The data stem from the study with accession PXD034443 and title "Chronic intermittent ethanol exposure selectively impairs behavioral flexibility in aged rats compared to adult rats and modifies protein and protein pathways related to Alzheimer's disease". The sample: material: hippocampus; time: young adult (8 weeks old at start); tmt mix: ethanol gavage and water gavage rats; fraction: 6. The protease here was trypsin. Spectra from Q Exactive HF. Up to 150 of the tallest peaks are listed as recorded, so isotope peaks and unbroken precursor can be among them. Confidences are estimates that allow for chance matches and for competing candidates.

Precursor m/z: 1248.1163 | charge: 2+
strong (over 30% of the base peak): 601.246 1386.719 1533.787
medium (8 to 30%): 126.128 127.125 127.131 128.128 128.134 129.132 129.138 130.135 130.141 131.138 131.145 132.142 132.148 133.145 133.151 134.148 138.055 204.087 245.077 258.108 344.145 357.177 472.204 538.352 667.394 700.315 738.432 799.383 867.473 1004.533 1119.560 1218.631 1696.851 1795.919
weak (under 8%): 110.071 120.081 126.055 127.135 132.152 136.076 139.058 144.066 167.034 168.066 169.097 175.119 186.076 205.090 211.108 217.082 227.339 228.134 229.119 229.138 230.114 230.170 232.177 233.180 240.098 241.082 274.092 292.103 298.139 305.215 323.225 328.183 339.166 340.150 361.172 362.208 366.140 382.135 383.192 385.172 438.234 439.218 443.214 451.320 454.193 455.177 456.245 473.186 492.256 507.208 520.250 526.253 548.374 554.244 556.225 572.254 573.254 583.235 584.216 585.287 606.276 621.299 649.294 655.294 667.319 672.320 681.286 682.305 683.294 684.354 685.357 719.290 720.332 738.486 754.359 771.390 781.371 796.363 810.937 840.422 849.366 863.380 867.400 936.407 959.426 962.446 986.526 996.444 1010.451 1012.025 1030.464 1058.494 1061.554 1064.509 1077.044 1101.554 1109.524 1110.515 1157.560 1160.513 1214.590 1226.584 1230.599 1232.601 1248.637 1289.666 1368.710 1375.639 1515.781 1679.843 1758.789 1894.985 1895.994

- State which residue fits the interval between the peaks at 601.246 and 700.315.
  Gap of 99.069 observed, consistent with residue mass 99.068 for valine (V).

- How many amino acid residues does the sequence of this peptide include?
  19 residues in total.

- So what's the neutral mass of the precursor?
  The m/z less the proton mass (1.00728), all multiplied by 2, is 2494.218 Da.

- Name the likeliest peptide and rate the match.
  DEVQEVVYFPAVDHEAESK(+304.21), probability 0.99

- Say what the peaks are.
  1386.719 (y(10)) | 1533.787 (y(11)) | 601.246 (b(5)) | 1004.533 (y(6)) | 1696.851 (y(12)) | 700.315 (b(6)) | 738.432 (y(4)) | 1795.919 (y(13)) | 132.148 (reporter) | 1119.560 (y(7)) | 357.177 (internal-EVQ) | 131.138 (reporter) | 129.132 (reporter) | 245.077 (b(2)) | 127.131 (reporter) | 127.125 (reporter) | 126.128 (reporter) | 132.142 (reporter) | 128.134 (reporter) | 129.138 (reporter) | 130.141 (reporter) | 344.145 (b(3)) | 133.151 (reporter) | 130.135 (reporter) | 867.473 (y(5)) | 128.128 (reporter) | 131.145 (reporter) | 258.108 (internal-QE) | 134.148 (reporter) | 133.145 (reporter) | 799.383 (b(7)) | 538.352 (y(2)) | 667.394 (y(3)) | 472.204 (b(4)) | 1218.631 (y(8)) | 451.320 (y(1)) | 1368.710 (y(10)-H2O) | 228.134 (internal-VQ) | 1289.666 (y(9)) | 456.245 (internal-VQEV) | 649.294 (internal-PAVDHE) | 1515.781 (y(11)-H2O) | 962.446 (b(8)) | 682.305 (b(6)-H2O) | 672.320 (a(6)) | 573.254 (a(5)) | 583.235 (b(5)-H2O) | 455.177 (b(4)-NH3) | 584.216 (b(5)-NH3) | 136.076 (Imm-Y) | 339.166 (internal-EVQ-H2O) | 305.215 (intact tag) | 217.082 (a(2)) | 683.294 (b(6)-NH3) | 383.192 (internal-PAVD) | 1894.985 (y(14)) | 1895.994 (y(14) M+1) | 229.119 (internal-EV) | 781.371 (b(7)-H2O) | 454.193 (b(4)-H2O) | 240.098 (internal-QE-H2O) | 520.250 (internal-PAVDH) | 211.108 (internal-EV-H2O) | 1101.554 (y(7)-H2O) | 771.390 (a(7)) | 230.114 (internal-QE-CO) | 1109.524 (b(9)) | 110.071 (Imm-H) | 362.208 (internal-VVY) | 132.152 (reporter) | 127.135 (reporter) | 382.135 (internal-DHE) | 229.138 (internal-VQ M+1) | 120.081 (Imm-F) | 169.097 (internal-PA) | 986.526 (y(6)-H2O) | 840.422 (y(12)-NH3++)

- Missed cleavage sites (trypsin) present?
  No missed cleavages.